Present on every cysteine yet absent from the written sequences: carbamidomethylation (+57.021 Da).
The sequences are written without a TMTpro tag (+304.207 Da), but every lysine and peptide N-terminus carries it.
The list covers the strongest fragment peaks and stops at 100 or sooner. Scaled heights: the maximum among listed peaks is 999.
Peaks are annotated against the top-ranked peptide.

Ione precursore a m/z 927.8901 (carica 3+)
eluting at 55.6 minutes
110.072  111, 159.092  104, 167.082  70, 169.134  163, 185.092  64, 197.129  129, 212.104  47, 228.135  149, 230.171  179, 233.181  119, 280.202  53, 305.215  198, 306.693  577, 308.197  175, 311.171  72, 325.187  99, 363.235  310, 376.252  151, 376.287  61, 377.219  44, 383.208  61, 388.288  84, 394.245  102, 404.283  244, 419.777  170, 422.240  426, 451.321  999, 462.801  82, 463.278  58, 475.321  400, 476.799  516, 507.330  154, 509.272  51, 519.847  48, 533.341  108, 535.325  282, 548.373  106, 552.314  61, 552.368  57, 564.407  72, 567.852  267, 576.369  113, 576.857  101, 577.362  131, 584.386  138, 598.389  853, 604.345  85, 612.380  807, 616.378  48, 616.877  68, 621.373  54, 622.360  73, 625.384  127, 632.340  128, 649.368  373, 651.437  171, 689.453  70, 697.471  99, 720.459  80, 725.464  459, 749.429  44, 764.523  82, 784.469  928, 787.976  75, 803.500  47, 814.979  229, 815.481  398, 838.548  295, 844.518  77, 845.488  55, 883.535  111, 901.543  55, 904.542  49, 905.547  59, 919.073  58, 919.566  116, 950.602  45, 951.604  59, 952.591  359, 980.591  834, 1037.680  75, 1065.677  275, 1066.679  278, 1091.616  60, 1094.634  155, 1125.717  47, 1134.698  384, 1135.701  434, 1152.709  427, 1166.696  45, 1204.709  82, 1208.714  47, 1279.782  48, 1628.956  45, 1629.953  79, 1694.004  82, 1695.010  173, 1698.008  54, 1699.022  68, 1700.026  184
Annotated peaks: 451.321 is y1+; 598.389 is y2+; 784.469 is y3+; 883.535 is y4+; 980.591 is y5+; 1094.634 is y6+; 1628.956 is y11+; 814.979 is y11++; 404.283 is b1+; 475.321 is b2+; 612.380 is b3+; 306.693 is b3++; 725.464 is b4+; 363.235 is b4++; 838.548 is b5+; 419.777 is b5++; 952.591 is b6+; 476.799 is b6++; 1065.677 is b7+; 533.341 is b7++; 1152.709 is b8+; 576.857 is b8++; 625.384 is b9++; 1134.698 is b8-H2O+; 567.852 is b8-H2O++; 616.378 is b9-H2O++; 616.877 is b9-NH3++; 376.287 is a1+; 584.386 is a3+; 697.471 is a4+; 1037.680 is a7+; 167.082 is internal SP-H2O; 169.134 is internal PV-CO; 185.092 is internal SP; 197.129 is internal PV; 212.104 is internal NP; 228.135 is internal LN; 308.197 is internal PPL; 311.171 is internal NPV; 325.187 is internal PLN; 383.208 is internal PVW; 422.240 is internal PPLN; 535.325 is internal PPLNL; 552.314 is internal PLNLN; 649.368 is internal PPLNLN; 110.072 is immonium H; 159.092 is immonium W; 305.215 is cleaved tag; 577.362 is b8++ isotope; 815.481 is y11++ isotope; 1066.679 is b7+ isotope; 1135.701 is b8-H2O+ isotope; 1629.953 is y11+ isotope
Candidate: VAHILNISPPLNLNPVWFK as its M+1 isotope [fairly high]
PTMs: only the fixed ones
Bond coverage: 15 of 18
Protein: Hydroxysteroid dehydrogenase-like protein 2 (HSDL2, Q6YN16)
Protein positions: 145-163
Protein's organism: Homo sapiens
Order not fixed by the main ion series: P10-L13

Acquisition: Species: Homo sapiens. Conditions of this sample: material: cells; health: childhood B cell precursor acute lymphoblastic leukemia; extract: soluble protein after heat treatment; fraction: 56. Digestion was done with trypsin. Measured on Q Exactive HF (HCD).